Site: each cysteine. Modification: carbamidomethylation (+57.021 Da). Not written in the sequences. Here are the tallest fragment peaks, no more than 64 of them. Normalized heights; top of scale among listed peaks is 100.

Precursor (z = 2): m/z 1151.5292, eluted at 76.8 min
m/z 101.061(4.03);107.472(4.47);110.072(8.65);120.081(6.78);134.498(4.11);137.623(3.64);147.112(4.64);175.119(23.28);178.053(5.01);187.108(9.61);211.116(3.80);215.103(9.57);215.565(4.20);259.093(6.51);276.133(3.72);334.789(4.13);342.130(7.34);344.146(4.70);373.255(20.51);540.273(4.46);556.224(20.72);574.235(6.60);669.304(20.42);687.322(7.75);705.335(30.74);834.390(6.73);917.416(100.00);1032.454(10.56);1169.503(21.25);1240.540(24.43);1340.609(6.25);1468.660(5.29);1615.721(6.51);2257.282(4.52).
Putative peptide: DVEETLFQVAHDPDCGDVVR via the M+1 peak
Posterior probability: 80%
Also possible: DVEETLFQ[Deamidated]VAHDPDCGDVVR (10%)
Either deamidation, or the instrument picked a heavier isotope.
Source protein: Phosphatidate cytidylyltransferase, mitochondrial (TAMM41, Q96BW9) | Location: 271-290
Annotated peaks under the best match: {"y1": 175.119, "y3": 373.255, "y6": 705.335, "y8": 917.416, "y10": 1169.503, "y11": 1240.540, "b2": 215.103, "b3": 344.146, "b5": 574.235, "b6": 687.322, "b7": 834.390, "b5-H2O": 556.224, "b6-H2O": 669.304, "a2": 187.108, "internal-EE": 259.093, "internal-FQ": 276.133, "H immonium": 110.072, "F immonium": 120.081}

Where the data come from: The sample originates from Homo sapiens. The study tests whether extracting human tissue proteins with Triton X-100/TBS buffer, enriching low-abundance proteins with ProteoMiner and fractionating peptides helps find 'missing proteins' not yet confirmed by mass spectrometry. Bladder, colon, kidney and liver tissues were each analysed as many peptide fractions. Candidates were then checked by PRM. Protease for the digest: trypsin. The method of fragmentation was HCD.